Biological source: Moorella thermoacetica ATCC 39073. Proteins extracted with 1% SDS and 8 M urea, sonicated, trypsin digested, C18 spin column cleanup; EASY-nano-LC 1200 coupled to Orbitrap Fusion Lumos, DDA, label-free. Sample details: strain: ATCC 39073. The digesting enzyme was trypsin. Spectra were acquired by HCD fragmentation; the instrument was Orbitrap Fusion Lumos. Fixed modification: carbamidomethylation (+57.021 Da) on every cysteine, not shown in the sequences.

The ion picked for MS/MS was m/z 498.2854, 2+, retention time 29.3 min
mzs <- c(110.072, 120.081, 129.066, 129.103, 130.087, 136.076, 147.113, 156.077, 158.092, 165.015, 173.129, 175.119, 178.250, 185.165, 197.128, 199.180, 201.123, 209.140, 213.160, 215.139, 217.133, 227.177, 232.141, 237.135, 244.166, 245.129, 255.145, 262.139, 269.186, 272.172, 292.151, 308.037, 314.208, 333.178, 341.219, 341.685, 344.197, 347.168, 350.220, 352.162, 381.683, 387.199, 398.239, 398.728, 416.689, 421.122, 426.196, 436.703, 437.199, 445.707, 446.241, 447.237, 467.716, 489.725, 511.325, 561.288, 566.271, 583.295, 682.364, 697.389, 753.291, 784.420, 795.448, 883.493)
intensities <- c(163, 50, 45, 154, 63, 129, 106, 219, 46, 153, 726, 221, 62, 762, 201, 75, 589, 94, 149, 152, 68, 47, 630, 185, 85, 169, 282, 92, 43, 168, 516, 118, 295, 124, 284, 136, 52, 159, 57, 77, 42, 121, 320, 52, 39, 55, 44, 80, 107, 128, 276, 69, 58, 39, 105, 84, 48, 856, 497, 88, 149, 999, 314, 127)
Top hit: SLLVHVDGR, probability 0.99
Modifications: none | Molecular formula: C43H74N14O13 | Intensity explained: 56% | Bond coverage: 7 of 8 | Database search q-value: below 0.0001 | Measured neutral mass: 994.556 Da | Order not shown by the fragments: S1-L2
Ions assigned: 110.07 [imm(H)], 158.09 [y1-NH3], 173.13 [a2], 175.12 [y1], 185.17 [internal-LV-CO], 199.18 [internal-LL-CO], 201.12 [b2], 209.14 [internal-VH-CO], 213.16 [internal-LV], 227.18 [internal-LL], 232.14 [y2], 237.14 [internal-VH], 292.15 [y5 2+], 314.21 [b3], 341.69 [y6 2+], 347.17 [y3], 350.22 [internal-LVH], 352.16 [internal-HVD], 446.24 [y4], 566.27 [y5-NH3], 583.30 [y5], 682.36 [y6], 795.45 [y7]